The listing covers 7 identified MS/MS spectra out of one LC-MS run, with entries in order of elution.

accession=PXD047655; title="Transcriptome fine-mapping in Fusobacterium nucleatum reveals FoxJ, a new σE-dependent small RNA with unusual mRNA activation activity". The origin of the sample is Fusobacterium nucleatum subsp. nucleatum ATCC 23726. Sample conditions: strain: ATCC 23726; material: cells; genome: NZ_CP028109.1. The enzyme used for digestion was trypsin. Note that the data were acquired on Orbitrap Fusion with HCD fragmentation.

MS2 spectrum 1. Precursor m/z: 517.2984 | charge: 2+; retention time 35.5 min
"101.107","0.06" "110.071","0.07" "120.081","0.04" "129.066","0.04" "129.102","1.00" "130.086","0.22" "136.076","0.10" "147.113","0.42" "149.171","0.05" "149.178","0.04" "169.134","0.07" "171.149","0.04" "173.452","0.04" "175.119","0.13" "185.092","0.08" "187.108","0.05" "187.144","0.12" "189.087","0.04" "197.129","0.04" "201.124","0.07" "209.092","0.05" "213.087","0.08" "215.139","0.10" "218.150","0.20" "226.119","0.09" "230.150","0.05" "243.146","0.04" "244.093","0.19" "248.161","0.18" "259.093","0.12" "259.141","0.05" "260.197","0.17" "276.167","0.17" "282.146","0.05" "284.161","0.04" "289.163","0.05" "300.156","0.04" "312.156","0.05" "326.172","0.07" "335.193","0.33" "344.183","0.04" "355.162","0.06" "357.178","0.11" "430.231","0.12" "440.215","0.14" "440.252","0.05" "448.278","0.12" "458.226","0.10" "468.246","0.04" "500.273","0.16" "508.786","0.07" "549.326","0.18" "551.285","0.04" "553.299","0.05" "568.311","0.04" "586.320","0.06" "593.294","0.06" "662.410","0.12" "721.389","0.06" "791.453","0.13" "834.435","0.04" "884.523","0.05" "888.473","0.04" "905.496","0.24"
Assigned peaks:
147.113 y1 +K
248.161 y2 +T
335.193 y3 +S
448.278 y4 +I
549.326 y5 +T
662.410 y6 +I
791.453 y7 +E
905.496 y8 +N
243.146 b2 +KN
586.320 b5 +EIT
129.102 y1-18
130.086 y1-17
230.150 y2-18
888.473 y8-17
226.119 b2-17
355.162 b3-17
468.246 b4-17
568.311 b5-18
101.107 a1
508.786 precursor-17^2
326.172 int. EIT-18
344.183 int. EIT
357.178 int. NEI
458.226 int. NEIT
Sequences that fit:
1) KNEITISTK: confident, 99%
Error: +0.7 ppm; From protein: DUF1963 domain-containing protein (HMPREF0397_0534, D5RBE9); Protein's organism: Fusobacterium nucleatum; Precursor neutral mass: 1032.582 Da
Apparently also in the isolation window: DPVKYPDAK, 2+, precursor 516.77. Ions: b2 213.087, y2 218.150, b3 312.156, y4 430.231, b4 440.252, y5 593.294, y6 721.389

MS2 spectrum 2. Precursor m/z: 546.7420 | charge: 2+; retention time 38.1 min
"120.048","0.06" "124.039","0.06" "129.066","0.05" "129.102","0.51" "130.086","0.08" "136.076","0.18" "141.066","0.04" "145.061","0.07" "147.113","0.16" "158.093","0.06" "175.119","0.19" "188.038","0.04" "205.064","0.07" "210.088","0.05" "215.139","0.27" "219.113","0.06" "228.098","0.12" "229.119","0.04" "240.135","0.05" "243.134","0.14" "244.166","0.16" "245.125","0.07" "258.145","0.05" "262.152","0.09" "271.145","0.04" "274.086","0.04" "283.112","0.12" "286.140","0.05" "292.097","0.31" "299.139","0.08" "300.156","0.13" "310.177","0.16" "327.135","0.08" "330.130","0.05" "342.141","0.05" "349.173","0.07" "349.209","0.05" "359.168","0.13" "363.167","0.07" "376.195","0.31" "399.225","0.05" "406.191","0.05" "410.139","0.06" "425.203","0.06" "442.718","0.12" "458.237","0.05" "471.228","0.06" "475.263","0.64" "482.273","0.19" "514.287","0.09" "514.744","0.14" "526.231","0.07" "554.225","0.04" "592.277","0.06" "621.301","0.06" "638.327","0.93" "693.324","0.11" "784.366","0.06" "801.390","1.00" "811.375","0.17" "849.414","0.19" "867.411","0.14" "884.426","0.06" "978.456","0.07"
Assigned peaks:
175.119 y1 +R
262.152 y2 +S
376.195 y3 +N
475.263 y4 +V
638.327 y5 +Y
801.390 y6 +Y
145.061 b2 +SG
292.097 b3 +M(ox)
158.093 y1-17
245.125 y2-17
359.168 y3-17
458.237 y4-17
621.301 y5-17
784.366 y6-17
884.426 y7-64
228.098 b3-64
274.086 b3-18
554.225 b5-64
514.744 precursor-64^2
205.064 int. GM(ox)
299.139 int. YY-28
327.135 int. YY
136.076 Imm-Y
Sequences that fit:
1) SGM(ox)YYVNSR: confident, 99%
Error: -1.0 ppm; From protein: Small ribosomal subunit protein uS2 (rpsB, Q8RIH7); Protein's organism: Fusobacterium nucleatum; Precursor neutral mass: 1091.469 Da
Apparently also in the isolation window: IEGVTC(cam)STPK, 2+, precursor 546.27. Ions: y1 147.113, b2 243.134, y2 244.166, b3 300.156, b4 399.225, y5 592.277, y6 693.324, y8 849.414, y9 978.456

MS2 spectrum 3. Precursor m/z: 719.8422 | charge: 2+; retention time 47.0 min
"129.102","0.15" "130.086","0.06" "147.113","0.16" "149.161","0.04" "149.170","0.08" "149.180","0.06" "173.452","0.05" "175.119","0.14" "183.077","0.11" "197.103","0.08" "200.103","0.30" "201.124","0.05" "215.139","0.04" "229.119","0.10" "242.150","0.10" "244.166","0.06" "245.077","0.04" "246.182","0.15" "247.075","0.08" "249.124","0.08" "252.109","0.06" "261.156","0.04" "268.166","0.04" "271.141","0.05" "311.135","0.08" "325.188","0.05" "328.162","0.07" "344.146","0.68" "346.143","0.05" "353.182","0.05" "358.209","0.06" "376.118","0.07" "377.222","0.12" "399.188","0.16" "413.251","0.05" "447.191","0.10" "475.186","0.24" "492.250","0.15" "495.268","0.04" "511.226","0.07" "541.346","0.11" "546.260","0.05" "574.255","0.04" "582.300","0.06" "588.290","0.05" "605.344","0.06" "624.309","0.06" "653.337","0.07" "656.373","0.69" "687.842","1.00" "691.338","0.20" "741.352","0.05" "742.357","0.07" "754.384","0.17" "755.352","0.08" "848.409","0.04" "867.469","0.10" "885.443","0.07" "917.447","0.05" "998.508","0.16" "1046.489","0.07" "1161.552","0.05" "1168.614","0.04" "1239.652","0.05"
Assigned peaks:
175.119 y1 +R
691.338 y11^2
917.447 b8
1046.489 b9 +E
885.443 y8-64
1161.552 y10-64
197.103 b2-17
687.842 precursor-64^2
Sequences that fit:
1) GRFEAQVEEAM(ox)R: fairly confident, 90%
Error: +1.9 ppm; From protein: Lysine--tRNA ligase (lysS, Q8RG52); Protein's organism: Fusobacterium nucleatum; Precursor neutral mass: 1437.670 Da
Apparently also in the isolation window: AQAGIMITASHNPK, 2+, precursor 719.88. Ions: y1 147.113, b2 200.103, y2 244.166, b3 271.141, b4 328.162, y3 358.209, y4 495.268, y5 582.300, y6 653.337, y7 754.384, y8 867.469, y9 998.508, y11 1168.614, y12 1239.652

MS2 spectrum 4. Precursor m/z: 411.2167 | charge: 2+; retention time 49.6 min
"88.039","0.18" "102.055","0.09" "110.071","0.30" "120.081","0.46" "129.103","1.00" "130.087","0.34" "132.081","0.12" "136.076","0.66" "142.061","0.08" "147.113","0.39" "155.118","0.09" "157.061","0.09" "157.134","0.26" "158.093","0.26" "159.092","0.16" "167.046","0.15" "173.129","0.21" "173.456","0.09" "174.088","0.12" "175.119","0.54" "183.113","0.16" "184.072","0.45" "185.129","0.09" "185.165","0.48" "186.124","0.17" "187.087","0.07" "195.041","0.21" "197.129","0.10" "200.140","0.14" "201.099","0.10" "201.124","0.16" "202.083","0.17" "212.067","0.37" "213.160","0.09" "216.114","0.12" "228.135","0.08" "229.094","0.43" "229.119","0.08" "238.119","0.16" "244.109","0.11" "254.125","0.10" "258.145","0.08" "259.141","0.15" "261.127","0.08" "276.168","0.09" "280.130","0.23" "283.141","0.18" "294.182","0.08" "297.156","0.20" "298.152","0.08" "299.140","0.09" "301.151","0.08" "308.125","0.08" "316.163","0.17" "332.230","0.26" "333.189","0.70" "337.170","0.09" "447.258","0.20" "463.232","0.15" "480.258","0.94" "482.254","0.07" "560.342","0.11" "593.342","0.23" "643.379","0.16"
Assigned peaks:
175.119 y1 +R
276.168 y2 +T
333.189 y3 +G
480.258 y4 +F
593.342 y5 +I
229.094 b2 +NN
158.093 y1-17
259.141 y2-17
316.163 y3-17
463.232 y4-17
212.067 b2-17
201.099 a2
120.081 Imm-F
Sequences that fit:
1) NNIFGTR: confident, 99%
Error: -0.4 ppm; From protein: Polysaccharide biosynthesis protein (cap5D, D5RFH5); Protein's organism: Fusobacterium nucleatum; Precursor neutral mass: 820.419 Da

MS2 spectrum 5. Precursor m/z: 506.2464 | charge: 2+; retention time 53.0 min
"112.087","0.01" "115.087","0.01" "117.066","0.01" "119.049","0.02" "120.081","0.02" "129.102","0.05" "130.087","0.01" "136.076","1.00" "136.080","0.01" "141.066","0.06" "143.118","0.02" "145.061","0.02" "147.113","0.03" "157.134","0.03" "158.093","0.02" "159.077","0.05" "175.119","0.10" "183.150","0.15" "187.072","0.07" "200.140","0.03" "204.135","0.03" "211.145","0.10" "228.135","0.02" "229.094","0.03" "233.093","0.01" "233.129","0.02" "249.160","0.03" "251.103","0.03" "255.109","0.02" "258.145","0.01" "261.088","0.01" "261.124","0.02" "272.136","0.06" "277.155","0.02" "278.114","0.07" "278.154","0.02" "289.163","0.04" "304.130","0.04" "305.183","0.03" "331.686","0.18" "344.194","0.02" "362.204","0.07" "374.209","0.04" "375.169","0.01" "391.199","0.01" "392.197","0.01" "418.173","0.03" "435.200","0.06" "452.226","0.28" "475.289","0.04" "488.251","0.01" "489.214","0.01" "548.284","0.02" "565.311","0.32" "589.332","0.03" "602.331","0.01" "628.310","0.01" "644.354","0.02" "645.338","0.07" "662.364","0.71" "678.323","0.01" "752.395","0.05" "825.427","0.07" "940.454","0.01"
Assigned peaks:
175.119 y1 +R
289.163 y2 +N
452.226 y3 +Y
565.311 y4 +L
662.364 y5 +P
331.686 y5^2
825.427 y6 +Y
940.454 y7 +D
187.072 b2 +AD
158.093 y1-17
272.136 y2-17
435.200 y3-17
548.284 y4-17
645.338 y5-17
159.077 a2
183.150 int. PL-28
211.145 int. PL
233.129 int. YP-28
249.160 int. LY-28
261.124 int. YP
277.155 int. LY
278.114 int. YN
374.209 int. YPL
391.199 int. LYN
488.251 int. PLYN
112.087 Imm-R-17
136.076 Imm-Y
Sequences that fit:
1) ADYPLYNR: confident, 99%
Error: -3.8 ppm; From protein: 4-phosphoerythronate dehydrogenase (pdxB, D5RE86); Protein's organism: Fusobacterium nucleatum; Precursor neutral mass: 1010.478 Da

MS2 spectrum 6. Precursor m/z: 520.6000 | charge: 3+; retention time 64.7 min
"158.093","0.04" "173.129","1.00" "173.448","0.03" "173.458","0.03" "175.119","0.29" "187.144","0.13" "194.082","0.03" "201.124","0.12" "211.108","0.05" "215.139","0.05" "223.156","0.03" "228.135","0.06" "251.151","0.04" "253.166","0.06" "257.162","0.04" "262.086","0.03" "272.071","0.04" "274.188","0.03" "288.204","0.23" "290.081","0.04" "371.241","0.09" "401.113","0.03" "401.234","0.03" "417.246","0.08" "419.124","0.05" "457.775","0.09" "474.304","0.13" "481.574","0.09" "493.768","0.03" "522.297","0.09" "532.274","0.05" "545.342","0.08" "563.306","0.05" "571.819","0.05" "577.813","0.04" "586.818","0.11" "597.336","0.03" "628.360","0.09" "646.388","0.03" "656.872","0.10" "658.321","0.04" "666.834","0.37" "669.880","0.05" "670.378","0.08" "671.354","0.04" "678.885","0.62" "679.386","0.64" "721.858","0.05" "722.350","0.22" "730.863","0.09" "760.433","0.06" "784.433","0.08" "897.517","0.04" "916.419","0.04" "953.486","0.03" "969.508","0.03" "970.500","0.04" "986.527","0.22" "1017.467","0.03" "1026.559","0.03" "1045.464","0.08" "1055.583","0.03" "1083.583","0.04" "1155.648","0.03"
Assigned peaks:
175.119 y1 +R
288.204 y2 +I
417.246 y3 +E
532.274 y4 +D
401.234 y6^2 +LR
457.775 y7^2 +I
522.297 y8^2 +E
586.818 y9^2 +E
666.834 y10^2 +C(cam)
730.863 y11^2 +Q
228.135 b2 +VQ
158.093 y1-17
671.354 y5-17
784.433 y6-17
897.517 y7-17
1026.559 y8-17
577.813 y9-18^2
658.321 y10-17^2
721.858 y11-18^2
722.350 y11-17^2
211.108 b2-17
401.113 int. C(cam)EE-18
419.124 int. C(cam)EE
Sequences that fit:
1) VQC(cam)EEILRDEIR: confident, 99%
Error: +0.5 ppm; From protein: Fructose-bisphosphate aldolase class 1 (fda, Q8RGH3); Protein's organism: Fusobacterium nucleatum; Precursor neutral mass: 1558.778 Da
Apparently also in the isolation window: SITLRPENTASLVR, 3+, precursor 519.63. Ions: b2 201.124, y2 274.188, y4 474.304, y5 545.342, y6 646.388, y7 760.433, y9 986.527, b10 1083.583

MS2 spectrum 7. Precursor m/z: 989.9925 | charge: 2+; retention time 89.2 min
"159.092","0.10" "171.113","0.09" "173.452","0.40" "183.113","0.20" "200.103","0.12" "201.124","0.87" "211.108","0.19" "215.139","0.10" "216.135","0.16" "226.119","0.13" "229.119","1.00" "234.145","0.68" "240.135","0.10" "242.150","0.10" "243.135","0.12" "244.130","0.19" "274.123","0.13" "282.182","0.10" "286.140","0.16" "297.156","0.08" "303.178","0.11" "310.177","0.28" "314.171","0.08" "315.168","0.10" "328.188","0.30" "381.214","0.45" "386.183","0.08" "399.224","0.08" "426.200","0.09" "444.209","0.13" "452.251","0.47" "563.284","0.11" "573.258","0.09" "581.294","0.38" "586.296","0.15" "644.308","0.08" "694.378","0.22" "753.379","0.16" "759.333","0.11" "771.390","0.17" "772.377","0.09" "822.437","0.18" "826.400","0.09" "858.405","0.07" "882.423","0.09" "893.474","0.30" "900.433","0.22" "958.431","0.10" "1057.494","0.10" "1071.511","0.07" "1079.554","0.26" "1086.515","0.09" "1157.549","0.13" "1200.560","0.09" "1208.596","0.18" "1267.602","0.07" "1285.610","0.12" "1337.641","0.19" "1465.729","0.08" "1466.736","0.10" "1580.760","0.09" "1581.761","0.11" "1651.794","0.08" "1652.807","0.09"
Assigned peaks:
234.145 y2 +SK
381.214 y3 +F
452.251 y4 +A
581.294 y5 +E
694.378 y6 +I
822.437 y7 +Q
893.474 y8 +A
1079.554 y9 +W
1208.596 y10 +E
1337.641 y11 +E
1465.729 y12 +K
1580.760 y13 +D
1651.794 y14 +A
826.400 y14^2
229.119 b2 +EV
328.188 b3 +V
399.224 b4 +A
771.390 b7 +DKE
900.433 b8 +E
1086.515 b9 +W
1157.549 b10 +A
1285.610 b11 +Q
216.135 y2-18
563.284 y5-18
211.108 b2-18
310.177 b3-18
753.379 b7-18
882.423 b8-18
1267.602 b11-18
201.124 a2
171.113 int. VA
200.103 int. AQ
215.139 int. IE-28
242.150 int. QI
243.135 int. IE
244.130 int. DK
286.140 int. VAD
314.171 int. IEA
315.168 int. ADK
386.183 int. WAQ
444.209 int. ADKE
159.092 Imm-W
1466.736 y12+i
1581.761 y13+i
1652.807 y14+i
Sequences that fit:
1) EVVADKEEWAQIEAFSK: confident, 99%
Error: +1.0 ppm; From protein: Lipoprotein (HMPREF0397_1998, D5RFL3); Protein's organism: Fusobacterium nucleatum; Precursor neutral mass: 1977.970 Da